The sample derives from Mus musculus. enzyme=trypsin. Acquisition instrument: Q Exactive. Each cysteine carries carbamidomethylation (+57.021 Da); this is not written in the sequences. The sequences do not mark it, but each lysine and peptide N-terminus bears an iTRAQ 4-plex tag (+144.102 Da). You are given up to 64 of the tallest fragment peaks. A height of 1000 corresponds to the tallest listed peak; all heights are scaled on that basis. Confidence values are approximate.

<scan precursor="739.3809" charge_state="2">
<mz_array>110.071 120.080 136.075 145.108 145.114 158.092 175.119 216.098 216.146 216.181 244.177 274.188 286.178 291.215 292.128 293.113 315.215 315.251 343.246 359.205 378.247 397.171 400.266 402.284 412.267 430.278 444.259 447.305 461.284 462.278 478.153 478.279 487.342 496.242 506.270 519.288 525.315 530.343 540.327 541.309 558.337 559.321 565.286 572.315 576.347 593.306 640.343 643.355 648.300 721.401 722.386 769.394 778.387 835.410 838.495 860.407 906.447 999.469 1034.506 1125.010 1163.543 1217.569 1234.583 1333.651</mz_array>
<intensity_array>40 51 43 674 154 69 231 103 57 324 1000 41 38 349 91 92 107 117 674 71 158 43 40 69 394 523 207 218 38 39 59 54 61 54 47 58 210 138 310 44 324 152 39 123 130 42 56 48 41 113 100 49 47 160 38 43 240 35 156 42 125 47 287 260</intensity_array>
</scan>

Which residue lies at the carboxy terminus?
That is arginine (R).

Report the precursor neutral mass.
Mass (neutral) 1476.747 Da, computed as (m/z − 1.00728) × 2.

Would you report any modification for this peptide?
No modifications to list.

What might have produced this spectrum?
VAEQAGCVVSASR
Probability correct: 0.99

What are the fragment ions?
- y1, 175.119
- y5, 519.288
- y7, 778.387
- y8, 835.410
- y9, 906.447
- y10, 1034.506
- y11, 1163.543
- y12, 1234.583
- b1, 244.177
- b2, 315.215
- b3, 444.259
- b4, 572.315
- b5, 643.355
- b7, 860.407
- y1-NH3, 158.092
- y12-NH3, 1217.569
- a1, 216.181
- internal VVS, 286.178
- intact tag, 145.108